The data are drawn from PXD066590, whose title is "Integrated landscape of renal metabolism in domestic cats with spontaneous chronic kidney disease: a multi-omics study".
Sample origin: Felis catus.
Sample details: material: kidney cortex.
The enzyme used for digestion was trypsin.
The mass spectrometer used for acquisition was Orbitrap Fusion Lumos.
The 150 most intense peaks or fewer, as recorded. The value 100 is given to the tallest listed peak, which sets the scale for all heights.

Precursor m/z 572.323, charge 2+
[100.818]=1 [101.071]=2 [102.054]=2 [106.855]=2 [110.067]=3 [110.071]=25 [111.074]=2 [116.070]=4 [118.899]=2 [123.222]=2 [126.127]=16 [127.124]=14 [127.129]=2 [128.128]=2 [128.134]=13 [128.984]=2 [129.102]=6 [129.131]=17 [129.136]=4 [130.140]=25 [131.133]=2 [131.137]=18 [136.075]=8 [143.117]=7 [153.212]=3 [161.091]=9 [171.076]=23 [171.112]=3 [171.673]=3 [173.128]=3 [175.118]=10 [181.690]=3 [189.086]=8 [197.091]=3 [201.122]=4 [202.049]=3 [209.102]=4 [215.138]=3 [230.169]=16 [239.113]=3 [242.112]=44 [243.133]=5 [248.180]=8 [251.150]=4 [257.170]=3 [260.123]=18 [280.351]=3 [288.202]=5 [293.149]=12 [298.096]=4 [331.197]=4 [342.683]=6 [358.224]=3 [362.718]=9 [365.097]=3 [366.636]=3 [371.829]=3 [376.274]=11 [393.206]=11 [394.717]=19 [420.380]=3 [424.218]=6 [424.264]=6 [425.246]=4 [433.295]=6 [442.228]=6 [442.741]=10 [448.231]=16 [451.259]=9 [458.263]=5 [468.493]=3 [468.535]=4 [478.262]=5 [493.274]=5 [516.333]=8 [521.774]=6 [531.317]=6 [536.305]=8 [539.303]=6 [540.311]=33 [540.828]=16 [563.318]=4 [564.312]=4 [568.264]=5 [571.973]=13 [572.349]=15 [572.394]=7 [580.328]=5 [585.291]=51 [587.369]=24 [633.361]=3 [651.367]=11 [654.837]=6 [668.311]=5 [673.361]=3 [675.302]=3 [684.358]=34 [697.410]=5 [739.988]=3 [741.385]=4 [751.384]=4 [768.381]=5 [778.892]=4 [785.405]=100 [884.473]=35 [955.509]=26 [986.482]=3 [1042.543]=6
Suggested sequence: EILHAM[+15.9949]GK[+229.1629], probability 85%
Formula: C47[13C]4H87N12[15N]O14S
Monoisotopic mass: 1142.6321 Da
Intensity explained: 29%
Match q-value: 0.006
Neutral mass: 1142.631 Da
Interpreted peaks: 376.274 y1, 433.295 y2, 580.328 y3, 651.367 y4, 394.717 y5^2+, 451.259 y6^2+, 243.133 b2, 493.274 b4, 564.312 b5, 516.333 y3-CH4SO, 587.369 y4-CH4SO, 633.361 y4-H2O, 362.718 y5-CH4SO^2+, 442.741 y6-NH3^2+, 102.054 a1, 215.138 a2, 563.318 precursor-H2O^2+, 110.071 Imm-H, 230.169 cleaved tag, 126.127 reporter, 127.124 reporter, 127.129 reporter, 128.128 reporter, 128.134 reporter, 129.131 reporter, 129.136 reporter, 130.140 reporter, 131.133 reporter, 131.137 reporter, 111.074 Imm-H isotope